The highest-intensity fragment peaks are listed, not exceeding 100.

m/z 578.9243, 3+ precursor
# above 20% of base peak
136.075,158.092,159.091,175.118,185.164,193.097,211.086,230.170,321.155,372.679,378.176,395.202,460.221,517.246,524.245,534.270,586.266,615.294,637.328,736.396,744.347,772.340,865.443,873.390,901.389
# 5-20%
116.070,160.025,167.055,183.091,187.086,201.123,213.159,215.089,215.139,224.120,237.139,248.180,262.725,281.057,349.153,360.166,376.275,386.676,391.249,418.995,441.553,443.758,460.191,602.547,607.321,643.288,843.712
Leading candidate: (tmt)-DDGS(ph)WEVIEGYR - very high, 99%
Chemical formula: C70[13C]4H109N17[15N]O28P
Mass error: +0.6 ppm
Share of listed intensity explained: 63%
Bond coverage: 8 of 11
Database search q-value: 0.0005
Precursor neutral mass: 1733.751 Da
Ion assignments: y5 at 637.328, y4 at 524.245, y3 at 395.202, b5-98 at 772.340, b6-98 at 901.389, y1 at 175.118, b2 at 460.221, y6 at 736.396, imm Y at 136.075, b4-98 at 586.266, y1-17 at 158.092, tag ion at 230.170, y3-17 at 378.176, y2-17 at 321.155, int(VI-28) at 185.164, imm W at 159.091, y7 at 865.443, b3 at 517.246, int(VI) at 213.159

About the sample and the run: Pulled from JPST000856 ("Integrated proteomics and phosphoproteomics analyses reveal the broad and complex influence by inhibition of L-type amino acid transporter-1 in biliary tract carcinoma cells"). Species of origin: Homo sapiens. Four biliary tract cancer cell lines were treated with the LAT1-specific inhibitor JPH203 to examine changes in protein expression and phosphorylation signalling. Treated and control samples of each cell line were labelled with tandem mass tags and analysed as whole proteome and as IMAC-enriched phosphoproteome, each labelled set split into several fractions. Sample conditions: strain: KKU-213; material: biliary tract cancer cells; extract: IMAC phosphopeptide enrichment. Digest: trypsin. Instrument used: Q Exactive.